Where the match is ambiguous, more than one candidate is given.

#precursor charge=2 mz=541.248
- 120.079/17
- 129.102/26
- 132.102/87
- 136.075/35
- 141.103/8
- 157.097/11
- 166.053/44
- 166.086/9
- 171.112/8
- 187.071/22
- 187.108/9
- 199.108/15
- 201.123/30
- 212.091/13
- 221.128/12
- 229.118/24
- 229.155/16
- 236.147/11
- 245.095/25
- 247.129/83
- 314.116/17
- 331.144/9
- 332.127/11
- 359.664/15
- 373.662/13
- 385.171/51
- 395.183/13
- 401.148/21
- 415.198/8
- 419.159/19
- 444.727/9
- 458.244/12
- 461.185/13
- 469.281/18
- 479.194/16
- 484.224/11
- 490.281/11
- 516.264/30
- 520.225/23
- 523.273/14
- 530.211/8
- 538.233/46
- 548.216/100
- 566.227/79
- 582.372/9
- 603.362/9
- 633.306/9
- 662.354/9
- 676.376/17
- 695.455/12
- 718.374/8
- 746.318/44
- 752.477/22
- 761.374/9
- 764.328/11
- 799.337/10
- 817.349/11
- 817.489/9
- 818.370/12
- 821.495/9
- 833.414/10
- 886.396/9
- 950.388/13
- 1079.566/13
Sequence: SPM[+15.9949]SFPTADL, probability 0.99
PTMs: oxidation on M3; Theoretical neutral mass: 1080.4798 Da; Intensity explained: 58%; Cleavages seen: 6 of 9; From protein: Protein PRRC2B (PRRC2B, Q5JSZ5); Order not fixed by the main ion series: S1-M3, P6-T7
Peak assignments:
120.08	imm(F)
132.10	y1
157.10	a2
171.11	int(PT-28)
187.07	int(AD)
199.11	int(PT)
229.12	y2-18
245.10	int(PM[+15.9949])
247.13	y2
314.12	b3-18
332.13	b3
385.17	int(PTAD)
401.15	b4-18
419.16	b4
479.19	int(PM[+15.9949]SF)
516.26	y5
538.23	a5
548.22	b5-18
566.23	b5
746.32	b7-18
764.33	b7
817.35	b8-18
886.40	b9-64
950.39	b9

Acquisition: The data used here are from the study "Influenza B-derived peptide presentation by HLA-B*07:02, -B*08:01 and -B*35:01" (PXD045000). Biological source: Homo sapiens. Sample conditions: strain: C1R.B*07:02; material: B-lymphoblastoid cells; genotype: transfected with HLA-B*07:02; treatment: uninfected; extract: HLA class I peptides immunopurified with W6/32 antibody; fraction: pool 3. These peptides were analyzed without prior protease digestion. Instrument: Q Exactive.